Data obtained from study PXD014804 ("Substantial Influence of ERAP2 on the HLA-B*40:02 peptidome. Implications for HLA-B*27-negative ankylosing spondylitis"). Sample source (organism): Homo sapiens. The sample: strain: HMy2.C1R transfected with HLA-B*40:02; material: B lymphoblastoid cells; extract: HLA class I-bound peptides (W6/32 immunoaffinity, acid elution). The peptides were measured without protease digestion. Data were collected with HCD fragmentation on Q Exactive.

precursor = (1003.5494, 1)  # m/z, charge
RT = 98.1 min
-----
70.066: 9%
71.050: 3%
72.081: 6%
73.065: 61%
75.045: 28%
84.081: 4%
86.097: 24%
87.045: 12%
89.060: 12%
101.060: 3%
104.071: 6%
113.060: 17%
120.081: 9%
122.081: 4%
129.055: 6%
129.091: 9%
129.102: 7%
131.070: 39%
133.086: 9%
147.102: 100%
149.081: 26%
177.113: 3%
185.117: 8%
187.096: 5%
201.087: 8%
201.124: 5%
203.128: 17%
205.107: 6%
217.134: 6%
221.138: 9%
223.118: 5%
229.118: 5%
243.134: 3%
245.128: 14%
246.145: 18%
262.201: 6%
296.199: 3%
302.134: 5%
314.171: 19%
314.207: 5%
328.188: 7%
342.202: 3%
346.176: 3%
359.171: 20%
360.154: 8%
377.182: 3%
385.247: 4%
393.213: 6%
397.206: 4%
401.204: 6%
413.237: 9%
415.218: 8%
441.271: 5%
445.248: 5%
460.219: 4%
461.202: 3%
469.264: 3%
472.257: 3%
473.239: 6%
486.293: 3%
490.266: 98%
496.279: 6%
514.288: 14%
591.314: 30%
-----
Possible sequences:
1) AEIVTPFNI	very high, 99%
Mods: none
Theoretical neutral mass: 1002.5386 Da
Cleavages seen: 6 of 8
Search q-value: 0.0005
Source protein: DNA-directed RNA polymerase II subunit RPB1 (POLR2A, P24928)
Measured neutral mass: 1002.542 Da
Order not shown by the fragments: A1-E2, N8-I9
Annotation: 70.066: P immonium, 72.081: V immonium, 86.097: L/I immonium, 120.081: F immonium, 201.087: b2, 246.145: y2, 296.199: internal-IVT-H2O, 314.171: b3, 314.207: internal-IVT, 342.202: internal-EIV, 346.176: internal-TPF, 359.171: internal-PFN, 385.247: a4, 393.213: y3, 413.237: b4, 445.248: internal-VTPF, 460.219: internal-TPFN, 472.257: y4-H2O, 473.239: y4-NH3, 486.293: a5, 490.266: y4, 496.279: b5-H2O, 514.288: b5, 591.314: y5